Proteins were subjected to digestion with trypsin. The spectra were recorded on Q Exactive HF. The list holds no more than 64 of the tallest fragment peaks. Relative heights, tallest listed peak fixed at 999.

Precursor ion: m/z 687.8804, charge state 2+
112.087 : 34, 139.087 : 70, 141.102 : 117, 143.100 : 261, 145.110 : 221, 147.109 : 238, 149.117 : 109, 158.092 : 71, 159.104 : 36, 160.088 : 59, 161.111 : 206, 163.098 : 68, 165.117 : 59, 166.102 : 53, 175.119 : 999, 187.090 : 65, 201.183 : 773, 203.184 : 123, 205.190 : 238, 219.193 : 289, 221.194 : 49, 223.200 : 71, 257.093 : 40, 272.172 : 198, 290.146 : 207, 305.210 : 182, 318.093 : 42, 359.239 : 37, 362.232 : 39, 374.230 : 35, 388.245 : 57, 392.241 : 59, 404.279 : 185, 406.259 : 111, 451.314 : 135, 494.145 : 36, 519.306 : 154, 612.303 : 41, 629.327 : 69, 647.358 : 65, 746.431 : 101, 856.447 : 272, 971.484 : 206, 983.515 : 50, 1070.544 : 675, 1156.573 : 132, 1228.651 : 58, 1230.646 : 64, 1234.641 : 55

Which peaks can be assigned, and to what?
{"y1 +R": 175.119, "y2 +D": 290.146, "y5 +PLE": 629.327, "y8 +GAV": 856.447, "y9 +D": 971.484, "b1 +[iTRAQ8plex]-V": 404.279, "b2 +D": 519.306, "b4 +GA": 647.358, "b5 +V": 746.431, "y1-NH3": 158.092, "y5-NH3": 612.303, "Imm-R-NH3": 112.087, "whole tag": 305.210}

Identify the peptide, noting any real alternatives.
[iTRAQ8plex]-VDGAVPLEDR
Assignment confidence: 0.99
Other candidates: none in contention

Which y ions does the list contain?
y1, y2, y5, y8 and y9.

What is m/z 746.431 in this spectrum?
The peak at m/z 746.431 comes from b5, that is, the first 5 residues (VDGAV), charge 1+.

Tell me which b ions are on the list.
b1, b2, b4 and b5.